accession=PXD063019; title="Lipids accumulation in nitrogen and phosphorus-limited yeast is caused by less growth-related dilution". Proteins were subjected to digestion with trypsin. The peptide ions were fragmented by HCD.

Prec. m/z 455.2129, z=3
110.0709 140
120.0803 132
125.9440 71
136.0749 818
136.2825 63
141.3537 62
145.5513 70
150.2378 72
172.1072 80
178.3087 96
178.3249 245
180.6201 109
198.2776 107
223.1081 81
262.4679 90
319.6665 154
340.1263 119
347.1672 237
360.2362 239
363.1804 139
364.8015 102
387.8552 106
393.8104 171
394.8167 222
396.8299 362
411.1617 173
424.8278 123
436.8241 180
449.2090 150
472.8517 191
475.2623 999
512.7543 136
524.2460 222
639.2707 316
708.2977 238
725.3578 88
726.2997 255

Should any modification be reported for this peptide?
Negative.

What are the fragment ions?
360.2362 y3 | 180.6201 y3++ | 475.2623 y4 | 319.6665 y5++ | 725.3578 y6 | 363.1804 y6++ | 512.7543 y9++ | 340.1263 b3 | 411.1617 b4 | 524.2460 b5 | 639.2707 b6 | 726.2997 b7 | 172.1072 y3-NH3++ | 708.2977 b7-H2O | 449.2090 parent-H2O+++ | 110.0709 imm H | 136.0749 imm Y

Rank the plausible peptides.
1. DSHALDSYDGRK (confidence 0.99)

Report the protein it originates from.
CBF/Mak21 family-domain containing protein (AAT19DRAFT_12600, A0A2T0AGQ8, Rhodotorula toruloides), residues 799 to 810; the same sequence is also encoded elsewhere (other genes: 2).

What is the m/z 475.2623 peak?
m/z 475.2623 is identified as y4, representing the last 4 residues (DGRK), charge 1+.